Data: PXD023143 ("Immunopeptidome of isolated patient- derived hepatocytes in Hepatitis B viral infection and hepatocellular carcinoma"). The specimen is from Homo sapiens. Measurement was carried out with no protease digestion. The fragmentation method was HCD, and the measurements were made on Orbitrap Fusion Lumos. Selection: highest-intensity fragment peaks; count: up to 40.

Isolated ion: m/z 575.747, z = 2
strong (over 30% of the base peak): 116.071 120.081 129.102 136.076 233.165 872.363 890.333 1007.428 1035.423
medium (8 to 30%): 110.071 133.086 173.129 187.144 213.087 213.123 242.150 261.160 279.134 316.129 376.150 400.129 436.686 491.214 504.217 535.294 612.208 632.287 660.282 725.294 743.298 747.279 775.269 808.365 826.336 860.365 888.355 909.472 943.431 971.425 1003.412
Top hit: FLM[Oxidation]DHPDYP
Reliability: high
Share of listed intensity explained: 74% | Backbone bonds with an ion: 6 of 8 | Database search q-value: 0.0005 | Source protein: Aldo-keto reductase family 1 member C4 (AKR1C4, P17516) | Location: 310-318 | Precursor neutral mass: 1149.479 Da
What each peak is:
| m/z | ion |
|---|---|
| 116.071 | y1 |
| 279.134 | y2 |
| 491.214 | y4 |
| 743.298 | y6 |
| 890.333 | y7 |
| 1003.412 | y8 |
| 261.160 | b2 |
| 660.282 | b5 |
| 872.363 | b7 |
| 436.686 | b7^2 |
| 1035.423 | b8 |
| 376.150 | y3-H2O |
| 725.294 | y6-H2O |
| 826.336 | y7-CH4SO |
| 808.365 | b7-CH4SO |
| 971.425 | b8-CH4SO |
| 233.165 | a2 |
| 632.287 | a5 |
| 1007.428 | a8 |
| 213.087 | int. PD |
| 400.129 | int. M[Oxidation]DH |
| 110.071 | imm H |
| 120.081 | imm F |
| 136.076 | imm Y |